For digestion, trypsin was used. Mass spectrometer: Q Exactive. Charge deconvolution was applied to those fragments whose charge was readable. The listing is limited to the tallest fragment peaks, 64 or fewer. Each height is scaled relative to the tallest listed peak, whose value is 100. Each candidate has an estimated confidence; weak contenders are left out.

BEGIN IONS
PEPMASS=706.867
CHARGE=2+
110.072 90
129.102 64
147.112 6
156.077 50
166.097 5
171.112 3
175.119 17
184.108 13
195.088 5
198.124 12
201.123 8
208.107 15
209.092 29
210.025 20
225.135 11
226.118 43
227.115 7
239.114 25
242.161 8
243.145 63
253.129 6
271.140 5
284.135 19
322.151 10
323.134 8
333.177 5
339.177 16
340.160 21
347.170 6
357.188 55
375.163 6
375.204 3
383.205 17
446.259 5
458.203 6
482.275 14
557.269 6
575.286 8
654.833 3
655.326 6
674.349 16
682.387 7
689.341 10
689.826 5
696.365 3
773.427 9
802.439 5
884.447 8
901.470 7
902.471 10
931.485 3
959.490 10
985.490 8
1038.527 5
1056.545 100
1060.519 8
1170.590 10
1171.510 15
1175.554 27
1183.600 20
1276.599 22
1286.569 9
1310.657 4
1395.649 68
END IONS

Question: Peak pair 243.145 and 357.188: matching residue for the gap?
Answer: The gap amounts to 114.043; the matching residue is asparagine (N) at residue mass 114.043.

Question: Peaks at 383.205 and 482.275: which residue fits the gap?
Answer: gap=99.070; residue=valine (V); residue mass=99.068

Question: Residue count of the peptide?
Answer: Its length is 14 residues.

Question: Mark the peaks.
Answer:
110.072: Imm-H
156.077: y1+
201.123: internal TV
225.135: b2-H2O+
226.118: b2-NH3+
227.115: y2+
243.145: b2+
284.135: y3+
339.177: b3-H2O+
340.160: b3-NH3+
357.188: b3+
375.163: internal PGGY
383.205: y4+
482.275: y5+
575.286: internal PGGYTV
682.387: y7+
902.471: y9+
959.490: y10+
1038.527: y11-H2O+
1056.545: y11+
1170.590: y12+

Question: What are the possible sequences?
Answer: NKNPGGYTVVVGAH (0.99)

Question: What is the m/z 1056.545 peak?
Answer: m/z 1056.545 is assigned as y11+, that is, the last 11 residues (PGGYTVVVGAH), charge 1+.